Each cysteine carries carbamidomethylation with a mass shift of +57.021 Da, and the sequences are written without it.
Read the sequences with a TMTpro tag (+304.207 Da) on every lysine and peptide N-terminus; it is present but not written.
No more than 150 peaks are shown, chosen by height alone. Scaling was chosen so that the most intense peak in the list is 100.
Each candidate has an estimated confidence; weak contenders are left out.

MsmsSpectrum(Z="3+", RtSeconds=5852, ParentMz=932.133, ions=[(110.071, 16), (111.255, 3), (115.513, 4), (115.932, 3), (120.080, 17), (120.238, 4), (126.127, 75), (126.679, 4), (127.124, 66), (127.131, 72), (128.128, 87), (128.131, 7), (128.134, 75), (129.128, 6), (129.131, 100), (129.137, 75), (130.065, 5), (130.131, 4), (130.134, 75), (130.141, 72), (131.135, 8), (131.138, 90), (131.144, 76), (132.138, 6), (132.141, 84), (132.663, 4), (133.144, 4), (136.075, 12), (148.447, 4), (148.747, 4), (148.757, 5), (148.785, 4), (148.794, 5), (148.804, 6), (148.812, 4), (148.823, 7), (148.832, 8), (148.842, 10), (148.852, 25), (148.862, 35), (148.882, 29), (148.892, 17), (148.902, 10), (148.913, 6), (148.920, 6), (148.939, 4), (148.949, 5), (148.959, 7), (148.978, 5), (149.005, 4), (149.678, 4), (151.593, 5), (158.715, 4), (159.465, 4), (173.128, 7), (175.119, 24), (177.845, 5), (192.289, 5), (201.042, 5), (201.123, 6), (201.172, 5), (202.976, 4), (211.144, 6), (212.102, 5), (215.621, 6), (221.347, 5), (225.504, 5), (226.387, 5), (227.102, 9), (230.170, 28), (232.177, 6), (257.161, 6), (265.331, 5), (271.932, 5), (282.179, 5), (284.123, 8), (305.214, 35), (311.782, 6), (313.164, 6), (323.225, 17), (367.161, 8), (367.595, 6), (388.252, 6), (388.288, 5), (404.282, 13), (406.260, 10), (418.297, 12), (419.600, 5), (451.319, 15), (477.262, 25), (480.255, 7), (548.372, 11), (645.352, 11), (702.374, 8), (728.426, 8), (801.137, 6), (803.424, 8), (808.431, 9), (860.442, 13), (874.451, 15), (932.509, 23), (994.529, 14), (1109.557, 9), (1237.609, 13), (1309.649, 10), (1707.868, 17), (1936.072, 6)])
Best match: GDPAGTGPEASLEAGADSVSLQAFSR - 90%
Modified residues: only the fixed ones
Molecular formula: C112[13C]7H189N31[15N]2O44
Share of listed intensity explained: 66%
Taxon: Mus musculus
Observed mass: 2793.377 Da
Residues the ladder does not order: G1-D2, P3-A4, P8-A14, G15-A16, S18-V19, S20-Q22, A23-S25
Peak labels: 120.080: F immonium, 126.127: reporter ion, 127.124: reporter ion, 127.131: reporter ion, 128.128: reporter ion, 128.131: reporter ion, 128.134: reporter ion, 129.128: reporter ion, 129.131: reporter ion, 129.137: reporter ion, 130.131: reporter ion, 130.134: reporter ion, 130.141: reporter ion, 131.135: reporter ion, 131.138: reporter ion, 131.144: reporter ion, 132.138: reporter ion, 132.141: reporter ion, 133.144: reporter ion, 175.119: y1, 284.123: internal DPA, 305.214: tag ion, 477.262: b2, 480.255: y4, 645.352: b4, 702.374: b5, 803.424: b6, 808.431: y7, 860.442: b7, 994.529: y9, 1109.557: y10, 1237.609: y12

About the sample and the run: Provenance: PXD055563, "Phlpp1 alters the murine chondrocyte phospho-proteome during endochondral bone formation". Source species: Mus musculus. The proteins had been digested by trypsin. Measured on Orbitrap Fusion Lumos.